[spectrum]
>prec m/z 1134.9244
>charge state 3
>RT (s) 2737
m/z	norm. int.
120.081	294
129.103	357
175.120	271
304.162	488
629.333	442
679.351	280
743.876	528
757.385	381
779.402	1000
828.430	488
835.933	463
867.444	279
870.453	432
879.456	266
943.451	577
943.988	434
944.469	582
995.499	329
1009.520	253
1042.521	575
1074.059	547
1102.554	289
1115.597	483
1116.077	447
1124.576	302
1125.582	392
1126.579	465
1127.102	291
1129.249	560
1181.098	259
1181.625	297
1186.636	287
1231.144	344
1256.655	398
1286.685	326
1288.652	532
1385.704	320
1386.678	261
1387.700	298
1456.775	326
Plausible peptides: {"SVREHLEAINHAEAISFLETLVDAGAPLDER": 0.99}
Mass error: +8.8 ppm
Cleavages seen: 16 of 30
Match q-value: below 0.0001
Source protein: Fic family protein (DVU_2042, Q72AF3)
Organism: Nitratidesulfovibrio vulgaris
Observed mass: 3401.751 Da
Fragment matches: 120.08 imm. F | 175.12 y1 | 304.16 y2 | 629.33 y5 | 679.35 b12++ | 743.88 b13++ | 757.39 y7 | 779.40 b14++ | 828.43 y8 | 835.93 b15++ | 870.45 b16-H2O++ | 879.46 b16++ | 943.45 y9 | 943.99 b17-H2O++ | 944.47 b17-NH3++ | 1009.52 b18++ | 1042.52 y10 | 1074.06 b19++ | 1116.08 b20-NH3++ | 1124.58 b20++ | 1129.25 precursor-NH3+++ | 1181.10 b21++ | 1256.66 y12 | 1286.69 b11 | 1385.70 y13 | 1387.70 b26++

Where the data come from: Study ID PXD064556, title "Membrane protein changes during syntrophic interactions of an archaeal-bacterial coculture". Species in the dataset: Nitratidesulfovibrio vulgaris str. Hildenborough and Methanococcus maripaludis S2. Enzyme: trypsin. Instrument: Orbitrap Exploris 480 (fragmentation by HCD).